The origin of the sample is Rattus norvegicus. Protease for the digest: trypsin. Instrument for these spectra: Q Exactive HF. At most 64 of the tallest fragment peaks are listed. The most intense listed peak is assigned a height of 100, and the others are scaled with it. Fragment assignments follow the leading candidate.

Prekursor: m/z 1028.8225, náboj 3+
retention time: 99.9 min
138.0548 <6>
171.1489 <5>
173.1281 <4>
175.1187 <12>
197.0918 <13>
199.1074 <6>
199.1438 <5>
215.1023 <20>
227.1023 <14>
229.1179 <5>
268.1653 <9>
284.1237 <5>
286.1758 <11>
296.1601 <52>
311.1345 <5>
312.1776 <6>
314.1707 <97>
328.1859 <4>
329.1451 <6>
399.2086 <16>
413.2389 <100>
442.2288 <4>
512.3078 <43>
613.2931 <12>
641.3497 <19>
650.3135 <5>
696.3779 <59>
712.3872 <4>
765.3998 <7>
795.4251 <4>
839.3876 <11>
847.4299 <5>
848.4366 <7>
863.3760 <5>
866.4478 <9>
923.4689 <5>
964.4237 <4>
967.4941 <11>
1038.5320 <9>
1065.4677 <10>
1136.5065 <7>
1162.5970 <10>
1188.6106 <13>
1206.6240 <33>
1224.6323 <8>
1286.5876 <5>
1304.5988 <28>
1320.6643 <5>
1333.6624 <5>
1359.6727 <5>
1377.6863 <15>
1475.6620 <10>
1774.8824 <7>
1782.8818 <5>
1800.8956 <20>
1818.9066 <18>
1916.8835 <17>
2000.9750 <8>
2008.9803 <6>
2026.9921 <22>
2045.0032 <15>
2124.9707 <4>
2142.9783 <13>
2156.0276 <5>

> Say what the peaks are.
175.1187 y1+, 312.1776 y2+, 399.2086 y3+, 696.3779 y6+, 863.3760 y7+, 964.4237 y8+, 1065.4677 y9+, 1136.5065 y10+, 1304.5988 y12+, 1475.6620 y14+, 1916.8835 y19+, 2142.9783 y21+, 215.1023 b2+, 314.1707 b3+, 413.2389 b4+, 512.3078 b5+, 641.3497 b6+, 712.3872 b7+, 765.3998 y7-H3PO4+, 866.4478 y8-H3PO4+, 967.4941 y9-H3PO4+, 1038.5320 y10-H3PO4+, 1206.6240 y12-H3PO4+, 1286.5876 y12-H2O+, 1320.6643 y13-H3PO4+, 1377.6863 y14-H3PO4+, 1818.9066 y19-H3PO4+, 2045.0032 y21-H3PO4+, 2124.9707 y21-H2O+, 197.0918 b2-H2O+, 296.1601 b3-H2O+, 795.4251 b8-H2O+, 286.1758 a3+, 171.1489 int. VV-CO, 199.1074 int. EP-CO, 199.1438 int. VV, 227.1023 int. EP, 229.1179 int. VE, 328.1859 int. VVE, 329.1451 int. PSGS, 442.2288 int. PSGSI

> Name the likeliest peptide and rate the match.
{"[+42.0106]-ATVVVEATEPEPSGSIGNPAATTS[+79.9663]PSLSHR": 0.99}

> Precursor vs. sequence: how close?
The error is +0.3 ppm, given a calculated m/z of 1028.8222.

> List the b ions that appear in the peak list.
b2, b3, b4, b5, b6 and b7.

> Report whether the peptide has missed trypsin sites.
No missed cleavages.